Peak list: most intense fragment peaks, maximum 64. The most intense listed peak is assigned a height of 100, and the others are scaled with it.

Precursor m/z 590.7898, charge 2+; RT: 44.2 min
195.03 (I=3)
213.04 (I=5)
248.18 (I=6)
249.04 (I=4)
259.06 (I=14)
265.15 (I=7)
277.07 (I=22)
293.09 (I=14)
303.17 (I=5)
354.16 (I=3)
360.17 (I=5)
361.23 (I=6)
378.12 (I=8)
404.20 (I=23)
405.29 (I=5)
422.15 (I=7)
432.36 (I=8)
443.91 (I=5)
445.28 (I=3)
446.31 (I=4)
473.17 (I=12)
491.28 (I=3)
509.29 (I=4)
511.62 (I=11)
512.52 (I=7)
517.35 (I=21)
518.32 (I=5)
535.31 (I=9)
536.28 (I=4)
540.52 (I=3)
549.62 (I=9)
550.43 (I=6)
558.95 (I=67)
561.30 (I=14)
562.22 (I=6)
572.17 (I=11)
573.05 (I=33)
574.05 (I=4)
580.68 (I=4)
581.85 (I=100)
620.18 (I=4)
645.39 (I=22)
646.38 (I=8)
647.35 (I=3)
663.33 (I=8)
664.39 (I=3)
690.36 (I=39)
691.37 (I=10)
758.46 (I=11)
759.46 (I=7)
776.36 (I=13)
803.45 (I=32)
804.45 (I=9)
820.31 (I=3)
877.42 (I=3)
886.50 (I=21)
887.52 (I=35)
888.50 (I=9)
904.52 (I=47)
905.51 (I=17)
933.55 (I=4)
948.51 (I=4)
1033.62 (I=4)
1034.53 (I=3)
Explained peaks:
- 248.18: y2
- 361.23: y3
- 432.36: y4
- 561.30: y5
- 690.36: y6
- 803.45: y7
- 904.52: y8
- 1033.62: y9
- 517.35: y9++
- 277.07: b2
- 378.12: b3
- 491.28: b4
- 620.18: b5
- 820.31: b7
- 933.55: b8
- 886.50: y8-H2O
- 259.06: b2-H2O
- 360.17: b3-H2O
- 473.17: b4-H2O
- 581.85: p-H2O++
- 562.22: y5 M+1
- 691.37: y6 M+1
- 804.45: y7 M+1
- 905.51: y8 M+1
Possible identities: {"M[Oxidation]ETIEEAITK": "99%"}
Formula: C49H85N11O20S; Intensity explained: 51%; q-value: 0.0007; Stretches of unproven order: T9-K10

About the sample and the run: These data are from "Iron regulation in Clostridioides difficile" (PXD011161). The sample was prepared from Clostridioides difficile 050-P50-2011. Proteins were digested with trypsin. Fragmentation was carried out by CID, with LTQ Orbitrap Elite as the instrument. Fragment masses are of low resolution, good to about 0.5 m/z.